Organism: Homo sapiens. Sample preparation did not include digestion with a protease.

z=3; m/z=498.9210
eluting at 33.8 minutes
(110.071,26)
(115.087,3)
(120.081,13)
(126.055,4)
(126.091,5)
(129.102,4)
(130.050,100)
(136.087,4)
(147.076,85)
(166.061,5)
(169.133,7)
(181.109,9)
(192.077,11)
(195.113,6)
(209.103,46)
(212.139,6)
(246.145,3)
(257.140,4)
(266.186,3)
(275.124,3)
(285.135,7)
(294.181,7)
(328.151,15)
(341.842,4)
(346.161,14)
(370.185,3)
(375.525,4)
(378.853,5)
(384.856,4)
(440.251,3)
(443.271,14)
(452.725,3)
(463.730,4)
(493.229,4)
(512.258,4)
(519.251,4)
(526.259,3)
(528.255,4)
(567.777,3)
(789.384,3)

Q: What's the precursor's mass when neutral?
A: 1493.741 Da. Working: subtract the proton mass 1.00728 from the m/z, then multiply by 3.

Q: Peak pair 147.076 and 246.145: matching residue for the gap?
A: Between the peaks lies a gap of 99.069, matching valine (V), for which the residue mass is 99.068.

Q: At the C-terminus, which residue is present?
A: It is glutamine (Q).

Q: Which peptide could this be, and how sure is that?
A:
1. AHHFGKEFTPPVQ [very high, 99%]

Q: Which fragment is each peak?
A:
147.08,y1
246.15,y2
440.25,y4
209.10,b2
346.16,b3
493.23,b4
528.26,b9++
130.05,y1-NH3
328.15,b3-H2O
789.38,b7-H2O
519.25,b9-H2O++
567.78,b10-H2O++
181.11,a2
195.11,PP internal
257.14,HF-CO internal
275.12,HH internal
285.14,HF internal
294.18,PPV internal
110.07,H immonium
120.08,F immonium

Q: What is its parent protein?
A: Hemoglobin subunit beta (HBB, P68871), residues 116 to 128.